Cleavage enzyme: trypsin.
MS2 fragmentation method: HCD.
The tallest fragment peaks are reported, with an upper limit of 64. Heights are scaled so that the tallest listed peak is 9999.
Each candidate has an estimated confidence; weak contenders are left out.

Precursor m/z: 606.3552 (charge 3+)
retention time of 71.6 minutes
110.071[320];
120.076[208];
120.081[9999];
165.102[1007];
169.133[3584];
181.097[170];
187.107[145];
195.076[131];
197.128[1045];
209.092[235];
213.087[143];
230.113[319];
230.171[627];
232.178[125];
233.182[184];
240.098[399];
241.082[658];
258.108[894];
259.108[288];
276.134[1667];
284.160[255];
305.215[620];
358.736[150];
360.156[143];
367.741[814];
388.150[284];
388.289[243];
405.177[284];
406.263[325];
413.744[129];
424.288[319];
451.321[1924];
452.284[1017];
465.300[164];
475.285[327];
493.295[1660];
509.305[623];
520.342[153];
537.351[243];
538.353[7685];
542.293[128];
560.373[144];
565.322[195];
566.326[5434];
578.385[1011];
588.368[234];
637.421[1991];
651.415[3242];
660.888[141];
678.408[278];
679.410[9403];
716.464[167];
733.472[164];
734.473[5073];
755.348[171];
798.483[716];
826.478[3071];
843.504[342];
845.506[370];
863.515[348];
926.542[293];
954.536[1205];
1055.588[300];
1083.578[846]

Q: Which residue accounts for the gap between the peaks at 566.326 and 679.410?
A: The separation is 113.084, consistent with leucine or isoleucine (L/I) at residue mass 113.084.

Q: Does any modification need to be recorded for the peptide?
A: Yes, a TMTpro tag on the N-terminus and a TMTpro tag on K11.

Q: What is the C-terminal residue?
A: Lysine, symbol K.

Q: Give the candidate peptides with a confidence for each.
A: [+304.2071]-FGGIFQEPVSK[+304.2071]
Match probability: 0.99

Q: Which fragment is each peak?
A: 120.081 = Imm-F, 169.133 = PV-CO internal, 187.107 = VS internal, 197.128 = PV internal, 230.113 = QE-CO internal, 240.098 = QE-H2O internal, 258.108 = QE internal, 276.134 = FQ internal, 284.160 = PVS internal, 305.215 = whole tag, 358.736 = y_4-H2O++, 367.741 = y_4++, 405.177 = FQE internal, 424.288 = a_1+, 451.321 = y_1+, 452.284 = b_1+, 509.305 = b_2+, 520.342 = y_2-H2O+, 538.353 = y_2+, 566.326 = b_3+, 637.421 = y_3+, 651.415 = a_4+, 679.410 = b_4+, 716.464 = y_4-H2O+, 734.473 = y_4+, 798.483 = a_5+, 826.478 = b_5+, 845.506 = y_5-H2O+, 863.515 = y_5+, 926.542 = a_6+, 954.536 = b_6+, 1055.588 = a_7+, 1083.578 = b_7+

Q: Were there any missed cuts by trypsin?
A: None.

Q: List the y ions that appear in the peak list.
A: y1, y2, y3, y4 and y5.